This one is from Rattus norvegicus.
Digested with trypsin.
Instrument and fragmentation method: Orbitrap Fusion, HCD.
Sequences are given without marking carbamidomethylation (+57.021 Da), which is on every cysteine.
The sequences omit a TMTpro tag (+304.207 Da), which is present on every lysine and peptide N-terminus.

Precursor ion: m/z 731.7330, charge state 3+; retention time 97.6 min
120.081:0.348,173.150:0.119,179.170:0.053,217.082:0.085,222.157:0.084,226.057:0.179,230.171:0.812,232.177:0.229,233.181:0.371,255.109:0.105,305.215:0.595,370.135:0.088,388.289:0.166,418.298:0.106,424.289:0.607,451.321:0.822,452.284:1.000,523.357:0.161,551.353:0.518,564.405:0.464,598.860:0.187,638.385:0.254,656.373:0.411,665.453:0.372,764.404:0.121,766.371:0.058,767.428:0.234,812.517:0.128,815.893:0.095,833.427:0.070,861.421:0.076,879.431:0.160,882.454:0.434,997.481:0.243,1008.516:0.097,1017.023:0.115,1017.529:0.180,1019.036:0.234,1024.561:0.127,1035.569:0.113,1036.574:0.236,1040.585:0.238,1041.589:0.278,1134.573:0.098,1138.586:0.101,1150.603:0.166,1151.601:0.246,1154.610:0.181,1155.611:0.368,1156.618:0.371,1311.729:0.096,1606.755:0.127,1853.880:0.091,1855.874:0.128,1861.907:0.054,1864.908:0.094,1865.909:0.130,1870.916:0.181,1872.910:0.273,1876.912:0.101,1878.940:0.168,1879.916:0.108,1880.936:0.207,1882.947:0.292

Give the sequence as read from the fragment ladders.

For the precursor at m/z 731.7330 in charge state 3+, the neutral mass is 2192.177 Da.

y ladder, starting at 19.018 for water plus a proton, read from the C-terminus:
y1 451.321: +432.303 = K(+304.21)
y2 564.405: +113.084 = L/I
y3 665.453: +101.048 = T
y4 812.517: +147.064 = F
y? 1311.729: +499.212 = a stretch that the mass alone does not identify
Beyond the last y ion, up to the whole peptide (MH+): 881.46 = a stretch that the mass alone does not identify

From a start of one proton (1.007), the b ions read from the N-terminal end:
b1 452.284: +451.277 = F with the terminal +304.21
b2 551.353: +99.069 = V
b3 638.385: +87.032 = S
b4 767.428: +129.043 = E
b5 882.454: +115.026 = D
b6 997.481: +115.027 = D

Given the precursor mass, the b ion at 997.481 and the y ion at 812.517 break bonds that are 384.19 apart: a stretch that the mass alone does not identify

That gives FVSEDD<384.19>FTLK; these steps do not settle the rest. Read L as L or I.

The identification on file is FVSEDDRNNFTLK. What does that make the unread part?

384.19 Da is RNN, whose residues add up to 384.187.
The whole peptide comes to 2192.172 Da, against 2192.177 measured.

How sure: confident
Assigned peaks:
ion	m/z
b(1)	452.28
y(1)	451.32
a(1)	424.29
cleaved tag	305.22
b(2)	551.35
y(2)	564.41
b(5)	882.45
y(8)^2	656.37
y(3)	665.45
imm F	120.08
b(3)	638.39
b(6)	997.48
b(4)	767.43
y(7)^2	598.86
a(2)	523.36
y(4)	812.52
y(8)	1311.73
int(SE)	217.08